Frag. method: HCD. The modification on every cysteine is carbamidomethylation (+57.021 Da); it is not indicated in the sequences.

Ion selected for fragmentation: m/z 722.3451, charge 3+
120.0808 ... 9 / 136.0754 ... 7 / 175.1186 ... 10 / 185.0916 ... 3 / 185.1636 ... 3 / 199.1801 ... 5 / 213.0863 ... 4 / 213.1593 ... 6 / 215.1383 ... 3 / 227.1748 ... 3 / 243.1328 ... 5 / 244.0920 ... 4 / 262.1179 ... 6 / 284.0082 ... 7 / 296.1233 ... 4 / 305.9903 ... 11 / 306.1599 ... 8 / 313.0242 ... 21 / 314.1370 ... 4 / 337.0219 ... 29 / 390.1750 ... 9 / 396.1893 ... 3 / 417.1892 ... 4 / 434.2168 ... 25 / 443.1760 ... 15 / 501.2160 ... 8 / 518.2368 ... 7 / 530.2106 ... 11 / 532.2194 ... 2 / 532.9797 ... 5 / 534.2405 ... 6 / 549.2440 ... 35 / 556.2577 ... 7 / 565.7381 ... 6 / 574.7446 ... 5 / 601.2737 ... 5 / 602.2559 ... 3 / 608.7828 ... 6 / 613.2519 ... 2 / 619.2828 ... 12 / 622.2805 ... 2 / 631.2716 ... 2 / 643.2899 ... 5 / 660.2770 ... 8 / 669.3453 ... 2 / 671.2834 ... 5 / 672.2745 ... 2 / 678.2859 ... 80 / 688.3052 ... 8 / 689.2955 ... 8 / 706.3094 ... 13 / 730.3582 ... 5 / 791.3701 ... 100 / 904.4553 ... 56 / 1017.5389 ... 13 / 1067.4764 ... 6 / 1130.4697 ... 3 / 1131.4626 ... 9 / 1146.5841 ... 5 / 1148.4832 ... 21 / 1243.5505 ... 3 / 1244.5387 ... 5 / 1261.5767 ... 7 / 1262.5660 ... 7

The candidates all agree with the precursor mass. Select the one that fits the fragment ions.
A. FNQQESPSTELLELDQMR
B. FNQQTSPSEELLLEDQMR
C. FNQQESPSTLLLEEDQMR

The answer is B. The b and y ions that match come to 14 for A, 18 for B and 9 for C.

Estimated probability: 99%
Peak labels: imm. F = 120.0808; y1+ = 175.1186; internal SP = 185.0916; internal LL-CO = 199.1801; internal EL-CO = 215.1383; internal LL = 227.1748; internal EL = 243.1328; internal DQ = 244.0920; b2+ = 262.1179; internal PSE-H2O = 296.1233; y2+ = 306.1599; internal PSE = 314.1370; b3+ = 390.1750; y6++ = 396.1893; y3-NH3+ = 417.1892; y3+ = 434.2168; internal PSEE = 443.1760; b4+ = 518.2368; y4-NH3+ = 532.2194; y4+ = 549.2440; internal PSEEL = 556.2577; b5-H2O+ = 601.2737; b5-NH3+ = 602.2559; b5+ = 619.2828; y5-H2O+ = 660.2770; internal PSEELL = 669.3453; y5+ = 678.2859; b6-H2O+ = 688.3052; b6+ = 706.3094; y12++ = 730.3582; y6+ = 791.3701; y7+ = 904.4553; y8+ = 1017.5389; b10-H2O+ = 1130.4697; b10-NH3+ = 1131.4626; y9+ = 1146.5841; b10+ = 1148.4832; b11-H2O+ = 1243.5505; b11-NH3+ = 1244.5387; b11+ = 1261.5767